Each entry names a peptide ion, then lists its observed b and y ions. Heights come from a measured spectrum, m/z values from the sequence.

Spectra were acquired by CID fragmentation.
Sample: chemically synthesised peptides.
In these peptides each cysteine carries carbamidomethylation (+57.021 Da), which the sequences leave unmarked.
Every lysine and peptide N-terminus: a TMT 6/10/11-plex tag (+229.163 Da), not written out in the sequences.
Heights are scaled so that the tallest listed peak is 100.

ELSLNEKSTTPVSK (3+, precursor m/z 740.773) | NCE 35
330.218 | 3 [y4^2]; 359.213 | 15 [b1]; 376.276 | 44 [y1]; 431.266 | 1 [y6^2]; 463.308 | 22 [y2]; 472.297 | 13 [b2]; 474.782 | 3 [y7^2]; 559.329 | 8 [b3];
562.376 | 6 [y3]; 636.882 | 26 [b7^2]; 653.411 | 36 [y8^2]; 659.429 | 100 [y4]; 672.413 | 14 [b4]; 680.398 | 24 [b8^2]; 717.932 | 7 [y9^2]; 730.922 | 40 [b9^2];
760.477 | 27 [y5]; 774.953 | 14 [y10^2]; 781.445 | 45 [b10^2]; 786.456 | 7 [b5]; 829.972 | 4 [b11^2]; 831.496 | 11 [y11^2]; 861.524 | 11 [y6]; 875.012 | 29 [y12^2];
879.506 | 18 [b12^2]; 915.498 | 24 [b6]; 923.022 | 27 [b13^2]; 931.554 | 45 [y13^2]; 948.556 | 35 [y7]; 1305.814 | 3 [y8]

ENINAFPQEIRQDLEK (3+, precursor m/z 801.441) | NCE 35
359.213 | 18 [b1]; 376.276 | 100 [y1]; 431.248 | 13 [y5^2]; 473.256 | 27 [b2]; 505.318 | 16 [y2]; 509.298 | 5 [y6^2]; 565.840 | 33 [y7^2]; 586.340 | 44 [b3];
618.402 | 22 [y3]; 630.361 | 13 [y8^2]; 694.391 | 11 [y9^2]; 700.383 | 36 [b4]; 742.917 | 65 [y10^2]; 771.420 | 89 [b5]; 816.451 | 25 [y11^2]; 835.447 | 15 [b12^2];
851.970 | 22 [y12^2]; 861.488 | 9 [y5]; 892.960 | 18 [b13^2]; 908.991 | 40 [y13^2]; 918.488 | 80 [b6]; 949.502 | 13 [b14^2]; 965.533 | 22 [y14^2]; 1014.023 | 69 [b15^2];
1015.541 | 9 [b7]; 1017.589 | 15 [y6]; 1022.555 | 40 [y15^2]; 1130.673 | 15 [y7]; 1143.600 | 7 [b8]; 1259.716 | 15 [y8]; 1272.642 | 18 [b9]; 1385.726 | 2 [b10];
1387.774 | 4 [y9]; 1484.827 | 18 [y10]; 1631.895 | 2 [y11]

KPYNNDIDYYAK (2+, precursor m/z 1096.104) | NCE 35
376.276 | 11 [y1]; 447.313 | 15 [y2]; 558.792 | 2 [y7^2]; 587.428 | 81 [b1]; 595.832 | 6 [b6^2]; 610.376 | 14 [y3]; 652.374 | 1 [b7^2]; 709.888 | 18 [b8^2];
773.440 | 100 [y4]; 791.419 | 8 [b9^2]; 802.893 | 1 [y11^2]; 847.544 | 6 [b3]; 872.951 | 5 [b10^2]; 888.466 | 15 [y5]; 908.470 | 4 [b11^2]; 961.587 | 7 [b4];
1001.551 | 43 [y6]; 1075.630 | 5 [b5]; 1116.578 | 5 [y7]; 1190.657 | 45 [b6]; 1230.620 | 7 [y8]; 1303.741 | 6 [b7]; 1344.663 | 4 [y9]; 1418.768 | 70 [b8];
1507.727 | 1 [y10]; 1581.831 | 7 [b9]; 1604.779 | 90 [y11]; 1744.895 | 9 [b10]; 1815.932 | 8 [b11]

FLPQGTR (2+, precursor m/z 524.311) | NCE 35
175.119 | 15 [y1]; 231.127 | 2 [y4^2]; 276.167 | 1 [y2]; 333.188 | 4 [y3]; 377.239 | 54 [b1]; 461.247 | 3 [y4]; 490.323 | 100 [b2]; 558.299 | 66 [y5];
587.375 | 3 [b3]; 671.383 | 39 [y6]; 715.434 | 38 [b4]; 772.456 | 16 [b5]; 873.503 | 25 [b6]

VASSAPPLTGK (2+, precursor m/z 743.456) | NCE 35
372.744 | 1 [y5^2]; 376.276 | 8 [y1]; 421.271 | 10 [y6^2]; 433.297 | 15 [y2]; 487.308 | 23 [b3]; 534.345 | 14 [y3]; 574.340 | 43 [b4]; 579.340 | 1 [y10^2];
645.377 | 86 [b5]; 647.429 | 19 [y4]; 841.534 | 100 [y6]; 912.572 | 12 [y7]; 952.567 | 3 [b8]; 999.604 | 12 [y8]; 1053.614 | 3 [b9]

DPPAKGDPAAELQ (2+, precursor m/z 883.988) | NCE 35
345.197 | 53 [b1]; 442.250 | 1 [b2]; 460.240 | 1 [y4]; 570.327 | 100 [b7^2]; 610.340 | 3 [b4]; 618.853 | 2 [b8^2]; 628.330 | 30 [y6]; 654.372 | 12 [b9^2];
689.890 | 19 [b10^2]; 711.893 | 33 [y12^2]; 743.357 | 1 [y7]; 754.411 | 79 [b11^2]; 810.953 | 87 [b12^2]; 967.598 | 3 [b5]; 1024.619 | 1 [b6]; 1139.646 | 50 [b7];
1157.636 | 3 [y9]; 1228.673 | 2 [y10]; 1307.736 | 1 [b9]; 1325.726 | 2 [y11]; 1378.773 | 1 [b10]; 1422.779 | 67 [y12]; 1507.816 | 1 [b11]

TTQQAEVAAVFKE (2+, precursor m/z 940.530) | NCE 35
331.218 | 6 [b1]; 432.266 | 8 [b2]; 505.318 | 25 [y2]; 560.324 | 17 [b3]; 561.324 | 3 [y8^2]; 652.387 | 55 [y3]; 660.872 | 8 [y10^2]; 688.383 | 35 [b4];
724.901 | 2 [y11^2]; 751.455 | 32 [y4]; 759.420 | 27 [b5]; 775.425 | 1 [y12^2]; 822.492 | 37 [y5]; 867.004 | 100 [b12^2]; 888.462 | 65 [b6]; 893.529 | 63 [y6];
987.531 | 47 [b7]; 992.598 | 38 [y7]; 1058.568 | 40 [b8]; 1121.640 | 25 [y8]; 1129.605 | 38 [b9]; 1192.677 | 35 [y9]; 1228.673 | 36 [b10]; 1320.736 | 15 [y10];
1375.742 | 14 [b11]; 1448.795 | 7 [y11]; 1549.842 | 13 [y12]

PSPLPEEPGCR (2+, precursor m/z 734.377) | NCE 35
335.150 | 1 [y2]; 414.255 | 19 [b2]; 489.224 | 100 [y4]; 511.308 | 1 [b3]; 618.266 | 25 [y5]; 624.392 | 31 [b4]; 844.362 | 23 [y7]; 850.487 | 37 [b6];
957.446 | 3 [y8]; 979.530 | 88 [b7]; 1054.499 | 32 [y9]; 1133.604 | 2 [b9]; 1141.531 | 6 [y10]; 1293.635 | 6 [b10]

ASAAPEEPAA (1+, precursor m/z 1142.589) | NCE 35
387.187 | 2 [y4]; 388.239 | 17 [b2]; 459.276 | 42 [b3]; 530.314 | 100 [b4]; 613.283 | 12 [y6]; 627.366 | 3 [b5]; 684.320 | 4 [y7]; 756.409 | 29 [b6];
842.389 | 3 [y9]; 885.452 | 78 [b7]; 982.504 | 2 [b8]; 1053.541 | 5 [b9]

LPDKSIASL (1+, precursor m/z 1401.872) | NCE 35
555.334 | 14 [b3]; 847.545 | 49 [y6]; 912.592 | 12 [b4]; 999.624 | 21 [b5]; 1059.625 | 100 [y8]; 1112.708 | 33 [b6]; 1183.745 | 45 [b7]; 1270.777 | 23 [b8]

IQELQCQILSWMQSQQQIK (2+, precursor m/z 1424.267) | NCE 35
471.313 | 10 [b2]; 489.360 | 11 [y2]; 600.355 | 39 [b3]; 617.418 | 14 [y3]; 713.440 | 26 [b4]; 745.477 | 14 [y4]; 746.893 | 5 [y10^2]; 841.498 | 41 [b5];
859.977 | 2 [y12^2]; 873.536 | 10 [y5]; 960.568 | 37 [y6]; 1001.529 | 22 [b6]; 1004.021 | 1 [y14^2]; 1088.626 | 35 [y7]; 1124.593 | 1 [y16^2]; 1129.587 | 78 [b7];
1219.667 | 70 [y8]; 1242.671 | 100 [b8]; 1355.755 | 94 [b9]; 1405.746 | 20 [y9]; 1442.787 | 24 [b10]; 1492.778 | 94 [y10]; 1605.862 | 68 [y11]; 1628.867 | 5 [b11];
1718.946 | 21 [y12]; 1759.907 | 17 [b12]; 1847.005 | 11 [y13]; 1887.966 | 14 [b13]; 1974.998 | 4 [b14]

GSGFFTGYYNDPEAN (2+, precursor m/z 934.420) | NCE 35
430.193 | 16 [y4]; 431.245 | 2 [b3]; 545.220 | 7 [y5]; 578.314 | 4 [b4]; 659.263 | 20 [y6]; 725.382 | 44 [b5]; 822.326 | 100 [y7]; 826.430 | 20 [b6];
883.451 | 9 [b7]; 985.390 | 7 [y8]; 1042.411 | 9 [y9]; 1046.514 | 60 [b8]; 1143.459 | 16 [y10]; 1209.578 | 20 [b9]; 1290.527 | 4 [y11]; 1323.621 | 13 [b10];
1438.648 | 38 [b11]; 1664.743 | 9 [b13]

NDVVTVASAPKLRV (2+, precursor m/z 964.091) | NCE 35
344.213 | 10 [b1]; 387.271 | 5 [y3]; 459.240 | 100 [b2]; 535.848 | 1 [y8^2]; 558.308 | 57 [b3]; 585.382 | 4 [y9^2]; 635.906 | 3 [y10^2]; 657.377 | 51 [b4];
685.440 | 8 [y11^2]; 734.974 | 19 [y12^2]; 744.529 | 2 [y4]; 758.425 | 31 [b5]; 770.959 | 5 [b11^2]; 792.488 | 6 [y13^2]; 827.501 | 6 [b12^2]; 841.582 | 61 [y5];
857.493 | 36 [b6]; 905.551 | 46 [b13^2]; 912.619 | 29 [y6]; 928.530 | 37 [b7]; 999.651 | 51 [y7]; 1015.562 | 15 [b8]; 1070.688 | 95 [y8]; 1086.599 | 7 [b9];
1169.757 | 38 [y9]; 1270.804 | 81 [y10]; 1369.873 | 53 [y11]; 1468.941 | 47 [y12]; 1540.910 | 2 [b11]; 1583.968 | 10 [y13]; 1653.994 | 3 [b12]

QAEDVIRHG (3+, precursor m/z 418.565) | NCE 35
185.103 | 4 [y3^2]; 213.098 | 8 [y2]; 241.645 | 14 [y4^2]; 291.180 | 77 [y5^2]; 348.693 | 42 [y6^2]; 358.229 | 19 [b1]; 369.199 | 39 [y3]; 429.266 | 43 [b2];
448.733 | 2 [y8^2]; 482.283 | 100 [y4]; 521.298 | 34 [b7^2]; 558.308 | 32 [b3]; 581.352 | 19 [y5]; 589.828 | 7 [b8^2]; 673.335 | 83 [b4]; 696.379 | 24 [y6];
772.404 | 13 [b5]; 825.421 | 1 [y7]